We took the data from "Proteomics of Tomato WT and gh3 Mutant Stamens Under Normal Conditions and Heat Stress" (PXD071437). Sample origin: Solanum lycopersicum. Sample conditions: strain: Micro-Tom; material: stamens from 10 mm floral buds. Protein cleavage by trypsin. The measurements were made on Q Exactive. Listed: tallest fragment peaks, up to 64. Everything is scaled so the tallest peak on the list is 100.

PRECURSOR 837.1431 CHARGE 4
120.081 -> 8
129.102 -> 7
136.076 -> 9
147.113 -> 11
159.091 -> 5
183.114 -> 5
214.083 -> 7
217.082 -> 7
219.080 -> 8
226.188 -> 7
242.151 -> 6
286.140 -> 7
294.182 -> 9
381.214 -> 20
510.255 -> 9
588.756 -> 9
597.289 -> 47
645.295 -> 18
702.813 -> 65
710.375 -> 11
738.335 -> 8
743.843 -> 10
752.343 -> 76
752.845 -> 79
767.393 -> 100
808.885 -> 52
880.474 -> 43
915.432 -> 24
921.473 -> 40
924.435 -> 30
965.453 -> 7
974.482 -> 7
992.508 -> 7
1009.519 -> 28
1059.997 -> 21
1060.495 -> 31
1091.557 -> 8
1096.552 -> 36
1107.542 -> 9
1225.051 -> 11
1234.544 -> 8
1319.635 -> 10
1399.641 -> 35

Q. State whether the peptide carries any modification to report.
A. No, none.

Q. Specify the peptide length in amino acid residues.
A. Residues: 32.

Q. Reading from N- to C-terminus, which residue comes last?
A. Lysine (K).

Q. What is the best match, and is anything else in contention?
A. AEHHKDESNAGIDVISGSVGDMSELGISESFK
Probability correct: 99%

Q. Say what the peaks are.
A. 120.081 F immonium | 129.102 y1-H2O+ | 147.113 y1+ | 217.082 internal ES | 219.080 internal MS | 242.151 internal AGI | 286.140 internal GID | 294.182 y2+ | 381.214 y3+ | 510.255 y4+ | 588.756 b11++ | 597.289 y5+ | 645.295 b12++ | 702.813 b13++ | 710.375 y6+ | 752.343 b14++ | 752.845 b14++ M+1 | 767.393 y7+ | 808.885 b15++ | 880.474 y8+ | 915.432 b18-H2O++ | 924.435 b18++ | 965.453 b19-NH3++ | 1009.519 y9+ | 1059.997 b21++ | 1060.495 b21++ M+1 | 1096.552 y10+ | 1399.641 y13+

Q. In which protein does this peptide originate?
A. alpha-L-fucosidase (A0A3Q7J033), residues 964 to 995.

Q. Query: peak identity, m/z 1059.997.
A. The peak at m/z 1059.997 belongs to b21++, i.e. the first 21 residues (AEHHKDESNAGIDVISGSVGD), charge 2+.

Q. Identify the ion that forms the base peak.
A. The peak at m/z 767.393 is assigned to y7+, which represents the last 7 residues (GISESFK), charge 1+.

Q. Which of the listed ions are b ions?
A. b11, b12, b13, b14, b15, b18 and b21.